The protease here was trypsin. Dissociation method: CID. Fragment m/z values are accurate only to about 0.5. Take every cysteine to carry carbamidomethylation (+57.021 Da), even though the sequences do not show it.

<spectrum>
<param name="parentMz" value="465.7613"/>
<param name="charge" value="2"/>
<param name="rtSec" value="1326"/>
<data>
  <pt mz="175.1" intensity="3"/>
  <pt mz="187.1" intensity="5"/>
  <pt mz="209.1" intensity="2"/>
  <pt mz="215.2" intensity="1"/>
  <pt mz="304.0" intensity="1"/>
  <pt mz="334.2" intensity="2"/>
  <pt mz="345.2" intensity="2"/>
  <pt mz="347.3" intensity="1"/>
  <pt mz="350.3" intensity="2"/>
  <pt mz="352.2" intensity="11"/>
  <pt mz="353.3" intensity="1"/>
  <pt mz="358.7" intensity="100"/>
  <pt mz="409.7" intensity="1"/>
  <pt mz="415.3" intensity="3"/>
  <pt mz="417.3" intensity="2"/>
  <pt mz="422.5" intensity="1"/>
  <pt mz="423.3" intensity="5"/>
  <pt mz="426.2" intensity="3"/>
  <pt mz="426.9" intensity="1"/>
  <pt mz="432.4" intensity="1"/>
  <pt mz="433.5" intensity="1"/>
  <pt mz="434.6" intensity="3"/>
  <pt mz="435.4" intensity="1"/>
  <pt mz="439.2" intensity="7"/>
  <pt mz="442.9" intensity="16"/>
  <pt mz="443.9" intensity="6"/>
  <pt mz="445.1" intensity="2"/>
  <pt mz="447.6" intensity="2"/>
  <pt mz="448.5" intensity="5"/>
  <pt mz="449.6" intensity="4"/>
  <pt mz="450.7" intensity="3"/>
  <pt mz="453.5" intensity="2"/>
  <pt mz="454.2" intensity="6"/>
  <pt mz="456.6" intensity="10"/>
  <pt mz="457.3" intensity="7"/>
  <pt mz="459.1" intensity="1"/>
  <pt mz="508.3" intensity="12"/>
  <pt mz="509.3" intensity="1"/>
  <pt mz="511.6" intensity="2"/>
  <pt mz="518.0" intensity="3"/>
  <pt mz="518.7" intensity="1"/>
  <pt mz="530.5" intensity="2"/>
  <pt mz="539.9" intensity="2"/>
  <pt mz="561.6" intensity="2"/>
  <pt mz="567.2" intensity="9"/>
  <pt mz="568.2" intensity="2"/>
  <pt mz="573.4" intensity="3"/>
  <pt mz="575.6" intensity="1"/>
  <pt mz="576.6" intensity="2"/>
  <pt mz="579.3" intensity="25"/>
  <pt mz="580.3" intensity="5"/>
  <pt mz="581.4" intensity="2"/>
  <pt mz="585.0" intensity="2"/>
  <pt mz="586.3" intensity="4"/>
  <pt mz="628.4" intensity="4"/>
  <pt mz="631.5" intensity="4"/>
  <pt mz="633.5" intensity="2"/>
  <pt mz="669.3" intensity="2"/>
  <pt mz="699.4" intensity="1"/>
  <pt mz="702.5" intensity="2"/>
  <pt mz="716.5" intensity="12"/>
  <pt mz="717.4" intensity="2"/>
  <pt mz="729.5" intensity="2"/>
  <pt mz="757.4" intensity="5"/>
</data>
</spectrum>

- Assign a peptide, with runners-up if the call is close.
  {"TLHAYLGR": "99%"}

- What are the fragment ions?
  y6++ 358.7
y5 579.3
y4 508.3
y6 716.5
b3 352.2
p-H2O++ 456.6
y5 isotope 580.3
a2 187.1
b4 423.3
b5 586.3
y7++ 415.3
y1 175.1
y3 345.2
b3-H2O 334.2
y6 isotope 717.4
b3 isotope 353.3
y4 isotope 509.3

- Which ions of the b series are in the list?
  b3, b4 and b5.

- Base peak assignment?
  Ion: y6++. m/z: 358.7. Corresponds to the last 6 residues (HAYLGR), charge 2+.